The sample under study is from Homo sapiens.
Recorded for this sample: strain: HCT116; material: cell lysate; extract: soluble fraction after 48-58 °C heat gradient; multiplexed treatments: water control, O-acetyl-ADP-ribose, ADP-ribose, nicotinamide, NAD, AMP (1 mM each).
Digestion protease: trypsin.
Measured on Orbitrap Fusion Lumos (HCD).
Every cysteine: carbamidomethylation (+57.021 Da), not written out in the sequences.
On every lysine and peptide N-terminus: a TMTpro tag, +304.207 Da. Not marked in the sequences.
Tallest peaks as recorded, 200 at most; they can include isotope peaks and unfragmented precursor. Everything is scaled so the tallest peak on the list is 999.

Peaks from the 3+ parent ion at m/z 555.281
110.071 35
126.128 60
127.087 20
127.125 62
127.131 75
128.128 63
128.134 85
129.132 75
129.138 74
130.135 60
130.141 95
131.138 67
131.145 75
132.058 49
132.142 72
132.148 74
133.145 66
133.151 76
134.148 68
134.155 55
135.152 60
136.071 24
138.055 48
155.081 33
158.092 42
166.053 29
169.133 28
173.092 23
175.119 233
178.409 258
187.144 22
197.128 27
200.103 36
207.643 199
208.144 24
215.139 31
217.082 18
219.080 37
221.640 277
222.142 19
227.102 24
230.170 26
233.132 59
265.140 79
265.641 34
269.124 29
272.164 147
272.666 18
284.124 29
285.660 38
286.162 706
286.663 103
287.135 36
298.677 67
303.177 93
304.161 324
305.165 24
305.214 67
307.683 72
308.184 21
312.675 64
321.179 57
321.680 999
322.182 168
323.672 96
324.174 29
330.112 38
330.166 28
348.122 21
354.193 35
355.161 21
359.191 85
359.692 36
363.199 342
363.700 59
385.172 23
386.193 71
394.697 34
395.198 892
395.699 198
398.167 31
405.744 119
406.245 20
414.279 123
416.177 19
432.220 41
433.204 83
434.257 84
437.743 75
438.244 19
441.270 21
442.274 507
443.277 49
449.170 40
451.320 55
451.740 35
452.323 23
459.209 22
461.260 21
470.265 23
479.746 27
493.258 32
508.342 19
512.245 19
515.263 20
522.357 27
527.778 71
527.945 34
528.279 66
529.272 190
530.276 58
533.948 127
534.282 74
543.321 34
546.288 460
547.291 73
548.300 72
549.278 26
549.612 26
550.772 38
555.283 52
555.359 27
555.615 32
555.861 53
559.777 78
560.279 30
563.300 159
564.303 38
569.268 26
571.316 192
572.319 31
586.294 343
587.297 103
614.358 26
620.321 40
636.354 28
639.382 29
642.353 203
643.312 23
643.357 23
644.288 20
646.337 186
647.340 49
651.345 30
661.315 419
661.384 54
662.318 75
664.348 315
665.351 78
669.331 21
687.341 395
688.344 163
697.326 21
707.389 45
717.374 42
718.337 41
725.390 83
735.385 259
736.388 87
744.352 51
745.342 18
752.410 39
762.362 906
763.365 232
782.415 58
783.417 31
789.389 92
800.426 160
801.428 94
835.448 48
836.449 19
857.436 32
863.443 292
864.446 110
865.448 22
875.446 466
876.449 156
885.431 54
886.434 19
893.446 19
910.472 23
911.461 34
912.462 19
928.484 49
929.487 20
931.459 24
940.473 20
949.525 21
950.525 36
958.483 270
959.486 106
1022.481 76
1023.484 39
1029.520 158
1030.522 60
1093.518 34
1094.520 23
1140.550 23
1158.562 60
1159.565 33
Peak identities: 175.119 y1+, 304.161 y2+, 433.204 y3+, 546.288 y4+, 661.315 y5+, 762.362 y6+, 875.446 y7+, 1022.481 y8+, 1093.518 y9+, 442.274 b1+, 221.640 b1++, 571.316 b2+, 286.162 b2++, 642.353 b3+, 321.680 b3++, 789.389 b4+, 395.198 b4++, 451.740 b5++, 559.777 b7++, 158.092 y1-NH3+, 287.135 y2-NH3+, 416.177 y3-NH3+, 528.279 y4-H2O+, 644.288 y5-NH3+, 744.352 y6-H2O+, 745.342 y6-NH3+, 857.436 y7-H2O+, 958.483 y8-CH4SO+, 1029.520 y9-CH4SO+, 1158.562 y10-CH4SO+, 312.675 b3-H2O++, 725.390 b4-CH4SO+, 386.193 b4-H2O++, 493.258 b6-H2O++, 550.772 b7-H2O++, 414.279 a1+, 543.321 a2+, 614.358 a3+, 533.948 p-CH4SO+++, 549.278 p-H2O+++, 555.283 p+++, 187.144 internal IT-CO, 197.128 internal IT-H2O, 215.139 internal IT, 217.082 internal TD, 219.080 internal AM(ox), 330.112 internal EAM(ox)-H2O, 330.166 internal ITD, 348.122 internal EAM(ox), 459.209 internal TDLE, 110.071 Imm-H, 305.214 tag ion, 126.128 tag reporter, 127.125 tag reporter, 127.131 tag reporter, 128.128 tag reporter, 128.134 tag reporter, 129.132 tag reporter, 129.138 tag reporter, 130.135 tag reporter, 130.141 tag reporter, 131.138 tag reporter, 131.145 tag reporter, 132.142 tag reporter, 132.148 tag reporter, 133.145 tag reporter, 133.151 tag reporter, 134.148 tag reporter, 134.155 tag reporter, 135.152 tag reporter, 222.142 b1++ isotope, 286.663 b2++ isotope, 305.165 y2+ isotope, 322.182 b3++ isotope, 395.699 b4++ isotope, 443.277 b1+ isotope, 534.282 p-CH4SO+++ isotope, 547.291 y4+ isotope, 549.612 p-H2O+++ isotope, 555.615 p+++ isotope, 560.279 b7++ isotope, 572.319 b2+ isotope, 643.357 b3+ isotope, 662.318 y5+ isotope, 763.365 y6+ isotope, 876.449 y7+ isotope, 959.486 y8-CH4SO+ isotope, 1023.484 y8+ isotope, 1030.522 y9-CH4SO+ isotope, 1094.520 y9+ isotope, 1159.565 y10-CH4SO+ isotope
Interpretation: HEAM(ox)ITDLEER [0.99]
Theoretical neutral mass: 1662.8208 Da | Bond coverage: 10 of 10 | Protein: Myosin-9 (MYH9, P35579) | Residues: 1025-1035 | Neutral mass: 1662.821 Da | Residues whose order the peaks leave open: none
Probable second peptide in the scan: EETAQLTGPEAGR, 3+, precursor 554.96. Ions: 303.177 y3+, 432.220 y4+, 529.272 y5+, 563.300 b2+, 586.294 y6+, 664.348 b3+, 687.341 y7+, 735.385 b4+, 800.426 y8+, 863.443 b5+, 928.484 y9+